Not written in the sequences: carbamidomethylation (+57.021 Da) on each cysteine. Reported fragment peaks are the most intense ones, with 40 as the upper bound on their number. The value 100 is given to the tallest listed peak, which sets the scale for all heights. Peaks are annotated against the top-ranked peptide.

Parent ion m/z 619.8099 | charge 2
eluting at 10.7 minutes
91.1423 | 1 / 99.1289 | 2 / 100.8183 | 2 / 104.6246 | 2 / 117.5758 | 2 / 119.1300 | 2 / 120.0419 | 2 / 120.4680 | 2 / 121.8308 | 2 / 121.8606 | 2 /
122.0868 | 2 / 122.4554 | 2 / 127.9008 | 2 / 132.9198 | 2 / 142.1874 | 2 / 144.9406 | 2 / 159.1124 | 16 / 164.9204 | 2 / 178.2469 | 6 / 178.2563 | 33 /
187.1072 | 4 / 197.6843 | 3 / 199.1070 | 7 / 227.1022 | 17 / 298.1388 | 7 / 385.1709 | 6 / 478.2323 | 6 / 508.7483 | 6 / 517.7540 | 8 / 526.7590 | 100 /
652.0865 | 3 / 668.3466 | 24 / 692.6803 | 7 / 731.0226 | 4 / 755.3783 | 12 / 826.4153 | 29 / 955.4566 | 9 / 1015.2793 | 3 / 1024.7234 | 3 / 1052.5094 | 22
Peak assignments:
  668.3466 y(6)
  755.3783 y(7) +S
  826.4153 y(8) +A
  955.4566 y(9) +E
  478.2323 y(9)++
  1052.5094 y(10) +P
  526.7590 y(10)++
  187.1072 b(2) +SV
  517.7540 y(10)-H2O++
  159.1124 a(2)
  199.1070 int(PE-CO)
  227.1022 int(PE)
  298.1388 int(PEA)
  385.1709 int(PEAS)
Candidates, best first: {"SVPEASPAHTSR": 0.90}
Elemental formula: C51H83N17O19
Precursor mass error: +0.1 ppm
Matched intensity: 73%
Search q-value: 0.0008
Observed mass: 1237.605 Da

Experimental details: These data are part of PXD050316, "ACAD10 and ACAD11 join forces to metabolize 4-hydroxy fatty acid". Sample origin: Homo sapiens. Conditions of this sample: material: cell lysate affinity pull-down; extract: anti-HA pull-down. The proteins were cleaved with trypsin. MS2 spectra: HCD, acquired on Orbitrap Fusion Lumos.